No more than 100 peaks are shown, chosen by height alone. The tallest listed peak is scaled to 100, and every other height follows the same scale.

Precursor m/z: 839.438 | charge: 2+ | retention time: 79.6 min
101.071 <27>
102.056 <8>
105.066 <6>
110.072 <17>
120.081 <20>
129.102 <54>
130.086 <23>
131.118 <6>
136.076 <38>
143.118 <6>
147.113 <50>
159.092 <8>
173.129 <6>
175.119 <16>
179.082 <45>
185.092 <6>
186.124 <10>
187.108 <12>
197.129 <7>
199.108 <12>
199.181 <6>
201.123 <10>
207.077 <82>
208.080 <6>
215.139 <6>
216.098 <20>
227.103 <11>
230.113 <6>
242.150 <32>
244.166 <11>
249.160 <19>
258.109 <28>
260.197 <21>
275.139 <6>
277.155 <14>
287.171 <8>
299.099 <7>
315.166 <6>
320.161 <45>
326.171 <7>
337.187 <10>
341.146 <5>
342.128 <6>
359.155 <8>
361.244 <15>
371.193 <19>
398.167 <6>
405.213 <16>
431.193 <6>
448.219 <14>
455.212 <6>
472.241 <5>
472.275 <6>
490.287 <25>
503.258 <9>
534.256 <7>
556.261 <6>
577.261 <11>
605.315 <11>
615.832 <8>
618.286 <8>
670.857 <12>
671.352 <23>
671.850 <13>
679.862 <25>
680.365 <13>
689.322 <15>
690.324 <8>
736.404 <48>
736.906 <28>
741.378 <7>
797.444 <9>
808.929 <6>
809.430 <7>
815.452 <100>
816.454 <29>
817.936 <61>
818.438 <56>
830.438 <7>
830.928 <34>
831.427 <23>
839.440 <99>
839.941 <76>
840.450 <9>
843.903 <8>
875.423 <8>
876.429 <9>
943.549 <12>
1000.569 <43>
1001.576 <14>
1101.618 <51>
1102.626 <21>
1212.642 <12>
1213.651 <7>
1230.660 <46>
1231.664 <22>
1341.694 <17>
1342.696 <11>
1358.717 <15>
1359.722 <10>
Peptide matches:
- (carb)-YLQETGKPLDETLK [0.99]
Modifications: carbamylation on the N-terminus | Elemental formula: C74H120N18O26 | Share of listed intensity explained: 75% | Bond coverage: 12 of 13 | Protein's organism: Homo sapiens
Matched peaks:
815.452 y7
839.440 precursor++
207.077 b1
839.941 precursor++ isotope
129.102 y1-H2O
1101.618 y10
147.113 y1
736.404 y13++
1230.660 y11
320.161 b2
179.082 a1
1000.569 y9
136.076 imm Y
830.928 precursor-NH3++
242.150 internal LQ
816.454 y7 isotope
736.906 y13++ isotope
258.109 internal QE
101.071 imm Q
679.862 y12++
490.287 y4
671.352 y12-NH3++
130.086 y1-NH3
831.427 precursor-NH3++ isotope
1231.664 y11 isotope
260.197 y2
1102.626 y10 isotope
371.193 internal LQE
1341.694 y12-NH3
1358.717 y12
361.244 y3
448.219 b3
1001.576 y9 isotope
680.365 y12++ isotope
671.850 y12-NH3++ isotope
1212.642 y11-H2O
670.857 y12-H2O++
943.549 y8
577.261 b4
1342.696 y12-NH3 isotope
605.315 y5
1359.722 y12 isotope
186.124 internal GK
797.444 y7-H2O
359.155 internal QET
287.171 internal TGK
615.832 y11++
102.056 imm E
1213.651 y11-H2O isotope
326.171 internal PLD
830.438 precursor-H2O++
197.129 internal TL-H2O
455.212 internal PLDE
556.261 internal PLDET
431.193 b3-NH3
230.113 internal QE-CO
215.139 internal TL
208.080 b1 isotope
472.275 y8++
472.241 internal LQET
341.146 internal QET-H2O

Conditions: The biological source of the sample is Homo sapiens. Sample conditions: material: saliva; clinical group: healthy; fraction: 6. Fragmentation used: HCD.